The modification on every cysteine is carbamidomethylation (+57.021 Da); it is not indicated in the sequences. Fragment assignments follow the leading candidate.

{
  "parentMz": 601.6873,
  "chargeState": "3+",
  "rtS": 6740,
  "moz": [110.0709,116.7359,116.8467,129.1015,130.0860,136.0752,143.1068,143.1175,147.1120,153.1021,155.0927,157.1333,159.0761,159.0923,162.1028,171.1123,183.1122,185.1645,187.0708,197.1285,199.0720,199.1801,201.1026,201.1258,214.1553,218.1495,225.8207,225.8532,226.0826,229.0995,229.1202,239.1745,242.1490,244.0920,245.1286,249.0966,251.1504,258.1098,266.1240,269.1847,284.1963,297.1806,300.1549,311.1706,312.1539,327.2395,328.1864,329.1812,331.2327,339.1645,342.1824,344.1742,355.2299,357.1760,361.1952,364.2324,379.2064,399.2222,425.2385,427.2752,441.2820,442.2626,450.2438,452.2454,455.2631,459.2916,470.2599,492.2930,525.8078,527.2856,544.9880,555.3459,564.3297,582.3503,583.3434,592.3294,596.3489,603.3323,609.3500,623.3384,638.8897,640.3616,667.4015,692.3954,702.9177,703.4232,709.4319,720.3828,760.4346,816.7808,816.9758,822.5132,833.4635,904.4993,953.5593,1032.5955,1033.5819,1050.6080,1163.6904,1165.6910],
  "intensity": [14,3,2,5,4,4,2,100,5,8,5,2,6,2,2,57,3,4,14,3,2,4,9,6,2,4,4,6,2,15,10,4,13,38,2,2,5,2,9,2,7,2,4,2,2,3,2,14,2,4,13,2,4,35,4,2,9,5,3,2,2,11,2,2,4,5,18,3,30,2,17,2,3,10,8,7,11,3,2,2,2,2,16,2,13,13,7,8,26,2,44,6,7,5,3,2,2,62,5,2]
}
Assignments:
  147.11 y(1) +K
  218.15 y(2) +A
  331.23 y(3) +L
  459.29 y(4) +Q
  596.35 y(5) +H
  709.43 y(6) +I
  822.51 y(7) +I
  953.56 y(8) +M
  1050.61 y(9) +P
  525.81 y(9)++
  1163.69 y(10) +I
  582.35 y(10)++
  638.89 y(11)++ +L
  667.40 y(12)++ +G
  702.92 y(13)++ +A
  760.43 y(14)++ +D
  816.98 y(15)++ +I
  544.99 y(15)+++
  171.11 b(2) +AV
  284.20 b(3) +I
  399.22 b(4) +D
  470.26 b(5) +A
  527.29 b(6) +G
  640.36 b(7) +L
  129.10 y(1)-H2O
  130.09 y(1)-NH3
  201.13 y(2)-NH3
  441.28 y(4)-H2O
  442.26 y(4)-NH3
  1033.58 y(9)-NH3
  153.10 b(2)-H2O
  452.25 b(5)-H2O
  143.12 a(2)
  159.08 int(DA-CO)
  187.07 int(DA)
  201.10 int(PM-CO)
  214.16 int(QL-CO)
  229.10 int(PM)
  242.15 int(QL)
  244.09 int(DAG)
  245.13 int(MI)
  251.15 int(IH)
  266.12 int(HQ)
  300.15 int(IDA)
  328.19 int(VID)
  342.18 int(IPM)
  355.23 int(AGLI)
  357.18 int(IDAG)
  364.23 int(IIH)
  379.21 int(IHQ)
  450.24 int(HQLA)
  455.26 int(LIPM)
  492.29 int(IIHQ)
  592.33 int(PMIIH)
  720.38 int(PMIIHQ)
  110.07 H immonium
  703.42 y(13)++ isotope
Call: AVIDAGLIPMIIHQLAK
Certainty: 0.99
Modifications: none
Theoretical neutral mass: 1802.0488 Da
Intensity explained: 83%
Bonds covered: 15 of 16
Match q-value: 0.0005
Protein match: Importin subunit alpha-4 (KPNA3, O00505)
Organism: Homo sapiens
Measured neutral mass: 1802.040 Da
Peptide ends: one end was not made by the enzyme
Residues whose order the peaks leave open: A1-V2

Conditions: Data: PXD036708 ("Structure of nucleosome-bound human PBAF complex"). Derived from Homo sapiens. Conditions of this sample: strain: Expi293F; material: purified recombinant PBAF complex bound to acetylated nucleosome; treatment: DSS cross-linking with ADP-BeF3. Proteins were digested with trypsin. How were the spectra acquired? On Q Exactive, using HCD.